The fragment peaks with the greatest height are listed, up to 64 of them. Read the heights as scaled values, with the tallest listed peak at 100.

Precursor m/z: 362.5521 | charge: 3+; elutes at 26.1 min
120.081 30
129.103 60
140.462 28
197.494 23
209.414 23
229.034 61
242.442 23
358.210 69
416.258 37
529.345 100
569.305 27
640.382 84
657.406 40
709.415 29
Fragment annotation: 416.258 [y(3)], 529.345 [y(4)], 657.406 [y(5)], 358.210 [b(4)], 640.382 [y(5)-NH3]
Possible sequences: {"KASAAQLRIQ": 0.90}
Chemical formula: C46H84N16O14; Monoisotopic mass: 1084.6353 Da; Protein: NEDD8-conjugating enzyme Ubc12 (UBE2M, P61081)

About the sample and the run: Taxonomy: Homo sapiens. Experimental condition: material: frontal cortex; clinical group: Alzheimer's disease. Protease used: Lys-N. The spectra come from Orbitrap Eclipse, and fragmentation was by HCD.